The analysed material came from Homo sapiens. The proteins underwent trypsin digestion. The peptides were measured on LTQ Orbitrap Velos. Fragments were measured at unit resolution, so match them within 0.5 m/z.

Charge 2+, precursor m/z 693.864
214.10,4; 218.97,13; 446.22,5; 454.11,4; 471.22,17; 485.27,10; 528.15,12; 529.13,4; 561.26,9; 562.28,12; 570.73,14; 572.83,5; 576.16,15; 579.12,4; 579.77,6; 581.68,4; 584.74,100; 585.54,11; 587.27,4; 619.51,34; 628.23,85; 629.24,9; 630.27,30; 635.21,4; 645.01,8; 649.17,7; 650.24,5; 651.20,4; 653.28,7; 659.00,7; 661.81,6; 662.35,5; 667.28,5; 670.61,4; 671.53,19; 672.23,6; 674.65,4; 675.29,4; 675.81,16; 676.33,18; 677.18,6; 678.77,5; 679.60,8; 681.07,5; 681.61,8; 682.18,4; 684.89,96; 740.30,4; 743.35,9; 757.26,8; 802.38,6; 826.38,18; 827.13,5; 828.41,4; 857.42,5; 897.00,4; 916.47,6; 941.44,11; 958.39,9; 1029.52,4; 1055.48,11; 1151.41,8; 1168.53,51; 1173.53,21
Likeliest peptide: NVKENIQDNISL (0.99)
Chemical formula: C58H99N17O22; Calculated mass: 1385.7151 Da; Protein: Inter-alpha-trypsin inhibitor heavy chain H2 (ITIH2, P19823); Protein positions: 437-448; Observed mass: 1385.713 Da; Termini: one end was not made by the enzyme
Marked peaks: b2 (214.10); y2 (218.97); y4 (446.22); b4-NH3 (454.11); b4 (471.22); b9²⁺ (528.15); y5 (561.26); b10²⁺ (584.74); y10²⁺ (587.27); b11-H2O²⁺ (619.51); b11²⁺ (628.23); y6-NH3 (672.23); parent-H2O²⁺ (684.89); y7 (802.38); b7 (826.38); y8 (916.47); b8 (941.44); b9 (1055.48); b10 (1168.53); y10 (1173.53)